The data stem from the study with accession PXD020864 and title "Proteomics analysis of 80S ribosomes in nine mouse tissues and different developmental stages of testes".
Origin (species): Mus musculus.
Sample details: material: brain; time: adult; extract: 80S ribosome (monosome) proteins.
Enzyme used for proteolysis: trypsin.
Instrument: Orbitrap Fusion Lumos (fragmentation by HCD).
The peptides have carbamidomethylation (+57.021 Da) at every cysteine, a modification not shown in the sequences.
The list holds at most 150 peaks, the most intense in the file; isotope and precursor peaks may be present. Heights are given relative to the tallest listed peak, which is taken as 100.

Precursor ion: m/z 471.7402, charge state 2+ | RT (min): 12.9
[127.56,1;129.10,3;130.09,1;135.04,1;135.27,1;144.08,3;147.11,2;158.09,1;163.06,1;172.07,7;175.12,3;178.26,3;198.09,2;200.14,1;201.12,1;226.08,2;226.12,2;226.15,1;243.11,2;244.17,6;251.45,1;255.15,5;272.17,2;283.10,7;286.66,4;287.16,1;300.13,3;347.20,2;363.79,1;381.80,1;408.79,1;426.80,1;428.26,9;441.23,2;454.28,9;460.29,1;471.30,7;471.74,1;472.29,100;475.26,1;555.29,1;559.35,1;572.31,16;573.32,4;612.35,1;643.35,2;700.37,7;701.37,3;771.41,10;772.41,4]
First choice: (carb)-QAGAPQATR
Estimated confidence: 85%
Mods: carbamylation on the N-terminus | Formula: C37H63N15O14 | Precursor error: -2.2 ppm | Explained intensity: 34% | Backbone bonds with an ion: 7 of 8 | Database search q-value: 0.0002 | Taxon: Mus musculus | Residues the ladder does not order: A7-T8
Fragment annotation:
144.08: a(1)
158.09: y(1)-17
172.07: b(1)
175.12: y(1)
226.08: b(2)-17
226.12: PQ internal
243.11: b(2)
283.10: b(3)-17
286.66: y(5)(2+)
287.16: y(5)(2+)+i
300.13: b(3)
347.20: y(3)
471.74: p(2+)
475.26: y(4)
555.29: y(5)-17
572.31: y(5)
573.32: y(5)+i
643.35: y(6)
700.37: y(7)
701.37: y(7)+i
771.41: y(8)
772.41: y(8)+i